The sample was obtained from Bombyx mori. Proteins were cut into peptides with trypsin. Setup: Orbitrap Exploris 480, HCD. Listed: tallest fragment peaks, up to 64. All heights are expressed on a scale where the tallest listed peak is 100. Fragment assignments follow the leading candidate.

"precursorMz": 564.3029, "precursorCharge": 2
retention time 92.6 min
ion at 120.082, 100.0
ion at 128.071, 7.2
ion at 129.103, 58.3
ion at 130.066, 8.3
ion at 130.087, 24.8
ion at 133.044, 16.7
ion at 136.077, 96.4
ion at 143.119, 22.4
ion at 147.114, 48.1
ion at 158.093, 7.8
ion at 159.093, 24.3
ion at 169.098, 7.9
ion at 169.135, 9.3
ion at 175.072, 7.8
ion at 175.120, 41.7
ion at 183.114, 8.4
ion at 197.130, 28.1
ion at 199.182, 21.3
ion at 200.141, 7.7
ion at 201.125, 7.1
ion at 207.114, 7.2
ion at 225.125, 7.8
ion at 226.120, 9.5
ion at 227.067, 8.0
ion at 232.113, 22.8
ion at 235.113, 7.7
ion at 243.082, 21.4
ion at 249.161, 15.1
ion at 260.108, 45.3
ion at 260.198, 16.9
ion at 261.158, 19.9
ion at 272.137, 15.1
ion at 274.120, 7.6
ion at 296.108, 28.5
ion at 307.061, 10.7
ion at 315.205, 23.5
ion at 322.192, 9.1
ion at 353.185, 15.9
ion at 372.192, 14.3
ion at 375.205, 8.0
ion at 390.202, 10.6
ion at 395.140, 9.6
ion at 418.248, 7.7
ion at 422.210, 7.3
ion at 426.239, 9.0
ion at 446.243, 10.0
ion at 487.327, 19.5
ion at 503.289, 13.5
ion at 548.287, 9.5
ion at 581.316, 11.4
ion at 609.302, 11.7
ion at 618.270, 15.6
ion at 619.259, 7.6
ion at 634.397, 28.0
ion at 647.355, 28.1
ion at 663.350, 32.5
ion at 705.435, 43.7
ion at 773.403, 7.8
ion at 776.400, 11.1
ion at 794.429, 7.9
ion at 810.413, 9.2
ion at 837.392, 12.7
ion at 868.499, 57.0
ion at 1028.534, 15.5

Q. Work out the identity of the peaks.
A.
147.114 → y1 +K
260.198 → y2 +I
487.327 → y5 +GGL
634.397 → y6 +F
705.435 → y7 +A
868.499 → y8 +Y
1028.534 → y9 +C[Carbamidomethyl]
260.108 → b2 +VC[Carbamidomethyl]
129.103 → y1-H2O
130.087 → y1-NH3
426.239 → y8-NH3²⁺
232.113 → a2
375.205 → int FGGL
395.140 → int C[Carbamidomethyl]YA
120.082 → imm(F)
133.044 → imm(C(cam))
136.077 → imm(Y)

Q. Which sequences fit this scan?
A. VC[Carbamidomethyl]YAFGGLIK
P(correct): 99%
Alternative assignments: -

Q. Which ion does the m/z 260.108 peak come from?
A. For m/z 260.108, the assignment is b2: the first 2 residues (VC), charge 1+.